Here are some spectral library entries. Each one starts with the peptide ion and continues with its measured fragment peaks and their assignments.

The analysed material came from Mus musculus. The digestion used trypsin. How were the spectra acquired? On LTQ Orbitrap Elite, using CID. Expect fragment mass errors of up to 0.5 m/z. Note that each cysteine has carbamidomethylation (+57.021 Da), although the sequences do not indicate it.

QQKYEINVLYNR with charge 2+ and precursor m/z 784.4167
- 1312.9 = 0.02
- 1311.8 = 0.01
- 1184.6 = 0.03 (y9+ 13C)
- 1183.6 = 0.05 (y9+)
- 1099.6 = 0.02 (b9-NH3+)
- 1061.3 = 0.01
- 1021.5 = 0.02 (y8+ 13C)
- 1020.5 = 0.04 (y8+)
- 986.5 = 0.02 (b8-NH3+)
- 969.3 = 0.01
- 892.7 = 0.01 (y7+ 13C)
- 891.5 = 0.04 (y7+)
- 778.4 = 0.03 (y6+)
- 776.6 = 0.04
- 775.7 = 1.00 (prec-H2O++)
- 773.5 = 0.02
- 768.1 = 0.01
- 767.2 = 0.19
- 762.7 = 0.01
- 761.5 = 0.02
- 748.8 = 0.25
- 748.1 = 0.09
- 664.4 = 0.01 (y5+)
- 660.3 = 0.01
- 659.3 = 0.02 (b5-H2O+)
- 656.5 = 0.04 (y10++)
- 566.5 = 0.01 (y4+ 13C)
- 565.3 = 0.06 (y4+)
- 531.3 = 0.02 (b4-NH3+)
- 452.3 = 0.04 (y3+)
How sure: high, 99%